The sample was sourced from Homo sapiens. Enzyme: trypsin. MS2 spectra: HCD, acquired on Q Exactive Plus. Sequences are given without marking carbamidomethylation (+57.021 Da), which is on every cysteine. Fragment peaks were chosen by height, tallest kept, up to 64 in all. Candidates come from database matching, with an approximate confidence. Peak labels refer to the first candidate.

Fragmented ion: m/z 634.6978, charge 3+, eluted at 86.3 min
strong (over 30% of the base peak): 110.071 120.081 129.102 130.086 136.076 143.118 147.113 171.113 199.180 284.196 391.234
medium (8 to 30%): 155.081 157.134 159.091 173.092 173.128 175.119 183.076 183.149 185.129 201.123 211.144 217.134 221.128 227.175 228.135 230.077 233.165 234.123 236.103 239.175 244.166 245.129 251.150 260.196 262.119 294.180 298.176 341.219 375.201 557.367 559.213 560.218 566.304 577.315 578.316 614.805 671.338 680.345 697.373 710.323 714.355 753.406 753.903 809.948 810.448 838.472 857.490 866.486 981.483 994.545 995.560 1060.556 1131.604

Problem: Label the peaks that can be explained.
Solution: 147.113 [y1] | 260.196 [y2] | 557.367 [y5] | 857.490 [y7] | 994.545 [y8] | 1131.604 [y9] | 566.304 [y9^2] | 753.406 [y12^2] | 809.948 [y13^2] | 866.486 [y14^2] | 171.113 [b2] | 284.196 [b3] | 129.102 [y1-H2O] | 130.086 [y1-NH3] | 143.118 [a2] | 173.128 [internal SL-CO] | 199.180 [internal LL-CO] | 201.123 [internal SL] | 227.175 [internal LL] | 228.135 [internal IN] | 234.123 [internal NF-CO] | 251.150 [internal IH] | 262.119 [internal NF] | 298.176 [internal PSL] | 341.219 [internal LIN] | 375.201 [internal INF] | 110.071 [immonium H] | 120.081 [immonium F] | 159.091 [immonium W] | 753.903 [y12^2 iso1] | 810.448 [y13^2 iso1]

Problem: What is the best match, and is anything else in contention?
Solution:
#1 GLLINFIHHNWPSLLK (prob. 0.99)